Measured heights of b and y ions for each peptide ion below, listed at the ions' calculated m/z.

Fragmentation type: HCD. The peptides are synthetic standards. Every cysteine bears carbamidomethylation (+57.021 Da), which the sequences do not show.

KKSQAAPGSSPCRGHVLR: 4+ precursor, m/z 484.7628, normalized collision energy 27
129.102	31	b2^2+
175.119	17	y1
257.197	7	b2
272.166	30	b5^2+
307.685	120	b6^2+
332.184	6	y8^3+
356.211	17	b7^2+
361.194	5	y9^3+
384.722	6	b8^2+
390.205	4	y10^3+
428.238	9	b9^2+
441.563	578	y12^3+
449.245	6	y7^2+
465.242	30	y13^3+
471.754	5	b10^2+
472.288	7	b4
497.772	59	y8^2+
541.288	20	y9^2+
543.325	48	b5
584.804	46	y10^2+
613.315	157	y11^2+
614.362	133	b6
661.841	999	y12^2+
697.359	20	y13^2+
732.878	7	y14^2+

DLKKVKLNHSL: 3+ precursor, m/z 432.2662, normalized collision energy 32
110.071	280	H immonium
132.102	481	y1
219.134	810	y2
229.118	139	b2
292.692	61	b5^2+
356.193	169	y3
356.739	163	b6^2+
405.745	46	y7^2+
469.793	444	y8^2+
470.236	232	y4
470.303	175	b8^2+
485.308	129	b4
533.840	999	y9^2+
538.832	687	b9^2+
582.348	298	b10^2+
583.320	286	y5
584.377	159	b5
590.382	129	y10^2+
711.415	267	y6
810.483	322	y7
938.578	164	y8
939.599	85	b8

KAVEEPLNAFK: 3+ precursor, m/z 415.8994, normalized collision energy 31
147.113	319	y1
183.113	16	y3^2+
200.139	70	b2
240.134	15	y4^2+
279.150	19	b5^2+
294.181	519	y2
299.208	260	b3
345.203	272	y6^2+
365.218	360	y3
428.250	464	b4
479.261	887	y4
557.293	999	b5
559.298	21	y10^2+
592.345	347	y5
654.346	194	b6
689.398	454	y6
767.430	77	b7

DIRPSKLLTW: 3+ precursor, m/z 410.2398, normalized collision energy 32
205.097	999	y1
229.118	79	b2
306.145	406	y2
374.224	68	y6^2+
385.219	478	b3
405.745	116	b7^2+
500.801	253	y8^2+
569.304	276	b5
697.399	560	b6
810.483	213	b7

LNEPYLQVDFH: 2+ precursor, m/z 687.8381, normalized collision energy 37
156.077	759	y1
228.134	999	b2
303.145	571	y2
357.177	168	b3
379.695	7	y6^2+
418.172	411	y3
454.230	8	b4
461.227	6	y7^2+
509.753	92	y8^2+
517.241	359	y4
617.293	30	b5
631.296	18	y10^2+
645.299	170	y5
730.377	12	b6
758.383	236	y6
921.446	128	y7
1018.499	217	y8
1147.542	13	y9